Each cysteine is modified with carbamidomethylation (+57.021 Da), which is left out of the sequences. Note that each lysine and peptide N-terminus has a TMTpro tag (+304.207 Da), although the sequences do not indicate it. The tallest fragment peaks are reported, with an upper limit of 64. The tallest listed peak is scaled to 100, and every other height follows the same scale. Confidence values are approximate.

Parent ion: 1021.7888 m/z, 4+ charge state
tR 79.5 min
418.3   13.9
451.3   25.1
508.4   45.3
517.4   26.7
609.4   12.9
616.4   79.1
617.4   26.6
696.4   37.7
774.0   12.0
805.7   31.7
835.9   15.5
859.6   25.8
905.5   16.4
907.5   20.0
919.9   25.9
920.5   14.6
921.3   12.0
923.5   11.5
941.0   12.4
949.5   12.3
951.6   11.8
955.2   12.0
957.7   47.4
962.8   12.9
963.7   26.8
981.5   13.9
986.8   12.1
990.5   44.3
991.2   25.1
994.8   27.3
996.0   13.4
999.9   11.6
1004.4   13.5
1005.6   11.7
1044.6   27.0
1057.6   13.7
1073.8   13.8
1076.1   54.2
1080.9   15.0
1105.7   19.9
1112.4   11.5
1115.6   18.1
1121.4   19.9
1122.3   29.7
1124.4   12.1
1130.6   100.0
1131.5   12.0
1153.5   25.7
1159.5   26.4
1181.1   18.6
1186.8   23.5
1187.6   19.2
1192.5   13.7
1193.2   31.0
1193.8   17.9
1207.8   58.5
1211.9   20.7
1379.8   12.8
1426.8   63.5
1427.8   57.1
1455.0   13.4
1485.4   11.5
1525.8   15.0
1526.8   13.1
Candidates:
1. FGAFHSPALEDADFDGKPM[+15.9949]VLVAGQYSTGK	99%
Mass error: +0.7 ppm
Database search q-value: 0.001
Protein's organism: Homo sapiens
Peaks accounted for: 1130.6 b26+++, 1426.8 y11 or y21++, 1207.8 b17++, 1076.1 b25+++, 957.7 b21+++, 508.4 y2, 990.5 b22+++, 696.4 y4, 805.7 b17+++, 1193.2 b28+++, 1044.6 y7, 859.6 y5, 451.3 y1, 1211.9 y17++ or y29+++, 1115.6 y8, 905.5 b14++, 1080.9 y15++, 962.8 b15++, 609.4 y3, 951.6 b6 or y21+++, 1485.4 b22++, 923.5 a6

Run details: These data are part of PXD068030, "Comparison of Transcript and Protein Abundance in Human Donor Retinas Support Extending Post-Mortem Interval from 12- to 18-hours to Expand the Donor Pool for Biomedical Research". Species of origin: Homo sapiens. The sample was digested using trypsin. The measurements used Orbitrap Eclipse as the mass spectrometer and CID for fragmentation. Expect fragment mass errors of up to 0.5 m/z.